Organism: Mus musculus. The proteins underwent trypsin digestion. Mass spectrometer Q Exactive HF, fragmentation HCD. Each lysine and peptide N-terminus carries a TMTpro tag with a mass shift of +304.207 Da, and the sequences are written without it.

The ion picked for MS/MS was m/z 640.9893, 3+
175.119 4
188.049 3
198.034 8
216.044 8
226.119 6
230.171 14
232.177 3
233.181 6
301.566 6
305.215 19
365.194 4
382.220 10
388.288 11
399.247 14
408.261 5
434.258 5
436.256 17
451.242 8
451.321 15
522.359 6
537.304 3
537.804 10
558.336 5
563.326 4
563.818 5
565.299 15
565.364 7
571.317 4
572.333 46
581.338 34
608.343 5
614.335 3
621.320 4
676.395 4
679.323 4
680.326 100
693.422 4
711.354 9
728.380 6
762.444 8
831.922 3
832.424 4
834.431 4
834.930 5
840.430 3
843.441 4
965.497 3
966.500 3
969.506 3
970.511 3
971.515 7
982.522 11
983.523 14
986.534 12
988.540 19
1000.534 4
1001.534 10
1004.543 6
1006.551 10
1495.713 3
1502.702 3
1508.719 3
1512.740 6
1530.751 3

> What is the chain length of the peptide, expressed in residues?
10 residues in total.

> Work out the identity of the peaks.
451.321	y1
565.364	y2
693.422	y3
621.320	y7^2
436.256	b1
565.299	b2
680.326	b3
676.395	y3-NH3
762.444	y4-H3PO4
572.333	y7-H3PO4^2
408.261	a1
537.304	a2
382.220	int PQR
305.215	tag ion

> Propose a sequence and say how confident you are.
MEDPQRS(ph)QNK
Estimated probability: 99%

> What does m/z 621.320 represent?
m/z 621.320 is labelled y7^2, which refers to the last 7 residues (PQRSQNK), charge 2+.

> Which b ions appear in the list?
b1, b2 and b3.

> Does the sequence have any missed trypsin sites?
Missed after R6; count 1.

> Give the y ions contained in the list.
y1, y2, y3 and y7.